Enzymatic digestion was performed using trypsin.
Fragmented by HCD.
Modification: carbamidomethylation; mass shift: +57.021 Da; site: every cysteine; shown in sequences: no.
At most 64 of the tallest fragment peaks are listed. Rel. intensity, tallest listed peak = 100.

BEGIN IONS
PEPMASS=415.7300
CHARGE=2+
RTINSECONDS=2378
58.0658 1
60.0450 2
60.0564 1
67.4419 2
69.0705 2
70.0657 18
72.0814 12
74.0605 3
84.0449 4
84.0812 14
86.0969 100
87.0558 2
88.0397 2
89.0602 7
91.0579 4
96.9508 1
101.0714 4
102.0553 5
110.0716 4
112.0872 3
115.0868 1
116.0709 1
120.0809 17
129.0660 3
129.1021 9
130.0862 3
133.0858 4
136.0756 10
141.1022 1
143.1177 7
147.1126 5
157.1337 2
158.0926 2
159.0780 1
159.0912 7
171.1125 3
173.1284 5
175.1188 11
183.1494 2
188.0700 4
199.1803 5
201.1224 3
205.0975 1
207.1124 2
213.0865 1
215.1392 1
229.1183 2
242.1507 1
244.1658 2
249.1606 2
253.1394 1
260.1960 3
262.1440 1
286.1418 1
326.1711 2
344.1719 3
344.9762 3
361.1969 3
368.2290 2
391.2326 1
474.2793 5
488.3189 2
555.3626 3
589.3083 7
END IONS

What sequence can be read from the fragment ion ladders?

Precursor at m/z 415.7300 and 2+, hence neutral mass 829.445 Da.

y ions read from the C-terminal end; the starting point is water plus a proton (19.018):
y1 175.1188: +156.1010 = R
y2 361.1969: +186.0781 = W
y3 474.2793: +113.0824 = L/I
y4 589.3083: +115.0290 = D
Mass difference, last y ion to MH+: 241.14 = a gap consistent with L/I + Q

Reading from the N-terminal end, the b series starts at a proton (1.007):
b? 129.0660: +128.0587 = a gap consistent with Q, or A + G
b? 242.1507: +113.0847 = L/I

The steps fix <128.0587>LDLWR, where a mass stands for residues that they leave open. Leu and Ile weigh the same, so both are written L.

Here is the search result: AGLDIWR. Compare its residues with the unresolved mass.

AG weighs 128.059, for the gap of 128.0587.
Total: 829.445 Da calculated, 829.445 Da from the precursor.

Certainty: 0.90
Peaks accounted for: y1 at 175.1188; y2 at 361.1969; y3 at 474.2793; y4 at 589.3083; b2 at 129.0660; b3 at 242.1507; y1-NH3 at 158.0926; y2-NH3 at 344.1719; a2 at 101.0714; GL-CO internal at 143.1177; GL internal at 171.1125; LD-CO internal at 201.1224; LD internal at 229.1183; GLD internal at 286.1418; immonium L/I at 86.0969; immonium D at 88.0397; immonium R-NH3 at 112.0872; immonium W at 159.0912